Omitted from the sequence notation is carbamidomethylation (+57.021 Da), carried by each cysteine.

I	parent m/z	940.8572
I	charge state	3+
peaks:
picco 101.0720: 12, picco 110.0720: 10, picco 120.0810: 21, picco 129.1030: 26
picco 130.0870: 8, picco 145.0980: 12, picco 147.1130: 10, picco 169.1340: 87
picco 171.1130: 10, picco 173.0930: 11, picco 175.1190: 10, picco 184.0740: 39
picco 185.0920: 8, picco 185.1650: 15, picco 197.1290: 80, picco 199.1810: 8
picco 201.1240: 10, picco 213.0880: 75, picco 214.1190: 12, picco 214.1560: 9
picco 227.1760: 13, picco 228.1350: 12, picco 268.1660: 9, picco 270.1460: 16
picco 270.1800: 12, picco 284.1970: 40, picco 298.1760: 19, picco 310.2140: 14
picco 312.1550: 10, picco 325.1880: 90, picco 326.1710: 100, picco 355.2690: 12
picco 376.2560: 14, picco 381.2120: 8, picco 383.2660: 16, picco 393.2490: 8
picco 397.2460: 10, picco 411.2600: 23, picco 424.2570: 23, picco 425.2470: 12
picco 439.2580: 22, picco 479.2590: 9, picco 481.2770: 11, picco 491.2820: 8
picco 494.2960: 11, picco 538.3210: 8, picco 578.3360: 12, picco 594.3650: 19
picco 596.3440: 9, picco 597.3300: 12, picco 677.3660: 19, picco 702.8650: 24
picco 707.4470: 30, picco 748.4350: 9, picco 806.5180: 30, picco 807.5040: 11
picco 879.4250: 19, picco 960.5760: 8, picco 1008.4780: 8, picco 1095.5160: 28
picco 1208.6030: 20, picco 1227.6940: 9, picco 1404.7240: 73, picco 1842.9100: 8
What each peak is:
ion	m/z
y1	147.1130
y3	376.2560
y4	491.2820
y5	677.3660
y8	1008.4780
y9	1095.5160
y10	1208.6030
y12	1404.7240
y12 2+	702.8650
b2	173.0930
b3	270.1460
b6	596.3440
y1-H2O	129.1030
y1-NH3	130.0870
b5-H2O	479.2590
b6-H2O	578.3360
b8-H2O	748.4350
a2	145.0980
int APV	268.1660
int VGL	270.1800
int GLL	284.1970
int LVP	310.2140
int VPD	312.1550
int PVQ	325.1880
int PDL	326.1710
int VGLL	383.2660
int PVIS	397.2460
int PVQV	424.2570
int PDLI	439.2580
int PVQVG	481.2770
int PVQVGL	594.3650
int PVISEA	597.3300
imm Q	101.0720
ID: TAPVQVGLLVPDLIPVISEAMWDTKK (confidence 0.90)
Modified residues: none
Formula: C130H214N30O37S
Theoretical neutral mass: 2819.5507 Da
Matched intensity: 53%
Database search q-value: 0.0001
Protein: Elongation factor 3 (NCU07922, Q7S9Z6)
Species: Neurospora crassa
Order not shown by the fragments: T1-A2, V4-V6, G7-I14, P15-V16, E19-M21, T24-K25

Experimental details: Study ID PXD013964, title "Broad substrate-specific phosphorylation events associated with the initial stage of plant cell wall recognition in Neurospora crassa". The sample analysed here came from Neurospora crassa. Recorded for this sample: strain: FGSC 2489; genotype: wild type; medium: Vogel's salts, pre-grown on 2% sucrose; treatment: cellobiose; dose: 0.5%; time: 2 minute. Enzyme used for proteolysis: trypsin. For these measurements the instrument was Q Exactive.